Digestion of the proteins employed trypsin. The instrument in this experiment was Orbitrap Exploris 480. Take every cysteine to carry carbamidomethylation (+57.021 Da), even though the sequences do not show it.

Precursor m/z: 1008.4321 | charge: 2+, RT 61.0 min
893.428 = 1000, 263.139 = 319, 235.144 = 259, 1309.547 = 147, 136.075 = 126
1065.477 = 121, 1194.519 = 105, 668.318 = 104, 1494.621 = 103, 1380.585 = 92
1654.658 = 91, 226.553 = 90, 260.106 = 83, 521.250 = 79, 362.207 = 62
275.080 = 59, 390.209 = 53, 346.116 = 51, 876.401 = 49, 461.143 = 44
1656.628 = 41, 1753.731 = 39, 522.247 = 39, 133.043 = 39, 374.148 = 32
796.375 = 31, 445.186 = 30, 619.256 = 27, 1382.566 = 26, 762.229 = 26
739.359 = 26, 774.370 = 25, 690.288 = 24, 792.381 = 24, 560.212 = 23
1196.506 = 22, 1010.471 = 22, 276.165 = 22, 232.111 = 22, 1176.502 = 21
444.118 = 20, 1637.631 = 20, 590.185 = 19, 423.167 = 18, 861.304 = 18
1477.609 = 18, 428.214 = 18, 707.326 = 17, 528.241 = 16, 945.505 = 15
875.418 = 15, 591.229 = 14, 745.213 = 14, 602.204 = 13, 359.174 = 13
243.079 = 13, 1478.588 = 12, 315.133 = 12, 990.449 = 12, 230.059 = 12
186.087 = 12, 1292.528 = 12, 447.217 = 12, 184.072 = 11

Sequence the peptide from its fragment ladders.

Neutral precursor mass: 2014.850 Da, from m/z 1008.4321 at charge 2+.

y-ion series, C-terminus onward, starting at 19.018 (water plus a proton):
y2 276.165: +257.147 = possibly E + K, or R + T (order not shown)
y3 390.209: +114.044 = N
y4 521.250: +131.041 = M
y5 668.318: +147.068 = F
y6 739.359: +71.041 = A
y7 796.375: +57.016 = G
y8 893.428: +97.053 = P
y10 1065.477: +172.049 = possibly D + G (order not shown)
y11 1194.519: +129.042 = E
y12 1309.547: +115.028 = D
y13 1380.585: +71.038 = A
y14 1494.621: +114.036 = N
y15 1654.658: +160.037 = C(+57.02)
y16 1753.731: +99.073 = V
MH+ exceeds the last y ion by 262.13, corresponding to possibly V + Y (order not shown)

The b ions, taken from the N-terminus, build up from a proton (1.007):
b2 263.139: +262.132 = possibly V + Y (order not shown)
b3 362.207: +99.068 = V

Result: [262.132 Da]VCNADE[172.049 Da]PGAFMN[257.147 Da], incomplete where a mass is shown.

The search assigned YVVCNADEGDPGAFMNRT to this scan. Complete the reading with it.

The gap of 262.132 is YV, calculated 262.132.
The gap of 172.049 is GD, calculated 172.048.
The gap of 257.147 is RT, calculated 257.149.
Peptide mass: 2014.851 Da (calculated).

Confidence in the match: 99%
Ions assigned: 893.428 y(8)+; 263.139 b(2)+; 235.144 a(2)+; 1309.547 y(12)+; 136.075 Imm-Y; 1065.477 y(10)+; 1194.519 y(11)+; 668.318 y(5)+; 1494.621 y(14)+; 1380.585 y(13)+; 1654.658 y(15)+; 260.106 internal VC; 521.250 y(4)+; 362.207 b(3)+; 275.080 internal CN; 390.209 y(3)+; 346.116 internal CNA; 876.401 y(8)-NH3+; 461.143 internal CNAD; 1753.731 y(16)+; 133.043 Imm-C(cam); 374.148 internal VCN; 796.375 y(7)+; 445.186 internal VCNA; 619.256 b(5)-NH3+; 739.359 y(6)+; 690.288 b(6)-NH3+; 276.165 y(2)+; 232.111 internal VC-CO; 1176.502 y(11)-H2O+; 1637.631 y(15)-NH3+; 1477.609 b(14)-H2O+; 875.418 y(8)-H2O+; 359.174 internal VVC; 1478.588 b(14)-NH3+; 990.449 y(9)-H2O+; 186.087 internal NA; 1292.528 y(12)-NH3+